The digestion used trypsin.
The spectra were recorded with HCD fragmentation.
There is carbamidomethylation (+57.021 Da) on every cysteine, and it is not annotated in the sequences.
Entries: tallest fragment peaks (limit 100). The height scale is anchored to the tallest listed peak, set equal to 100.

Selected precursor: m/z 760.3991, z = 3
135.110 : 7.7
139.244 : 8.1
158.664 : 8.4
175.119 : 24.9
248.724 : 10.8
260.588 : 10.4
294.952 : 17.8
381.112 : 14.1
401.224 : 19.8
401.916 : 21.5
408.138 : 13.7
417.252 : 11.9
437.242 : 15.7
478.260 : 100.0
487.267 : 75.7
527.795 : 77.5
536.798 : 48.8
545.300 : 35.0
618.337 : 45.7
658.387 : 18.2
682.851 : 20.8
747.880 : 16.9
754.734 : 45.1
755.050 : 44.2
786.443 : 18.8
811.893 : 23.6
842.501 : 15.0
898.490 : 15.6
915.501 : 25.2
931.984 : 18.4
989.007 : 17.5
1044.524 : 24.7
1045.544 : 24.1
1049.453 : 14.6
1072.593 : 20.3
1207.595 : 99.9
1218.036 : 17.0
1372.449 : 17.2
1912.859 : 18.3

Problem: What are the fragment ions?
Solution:
175.12 → y1 +R
417.25 → y3 +LE
545.30 → y4 +Q
658.39 → y5 +L
786.44 → y6 +Q
915.50 → y7 +E
1044.52 → y8 +E
1207.60 → y9 +Y
401.22 → b8++
487.27 → b10++ +AT
1072.59 → b11 +V
536.80 → b11++
618.34 → b12++ +Y
682.85 → b13++ +E
931.98 → b17++
478.26 → b10-H2O++
527.80 → b11-H2O++
754.73 → prec-NH3+++

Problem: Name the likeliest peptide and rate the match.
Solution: PGARPPPQATVYEEQLQLER (prob. 0.99)

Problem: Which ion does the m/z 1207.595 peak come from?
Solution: It is y9 at m/z 1207.595: the last 9 residues (YEEQLQLER), charge 1+.

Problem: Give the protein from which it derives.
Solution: Ankyrin repeat domain-containing protein 13D (ANKRD13D, Q6ZTN6), residues 516 to 535.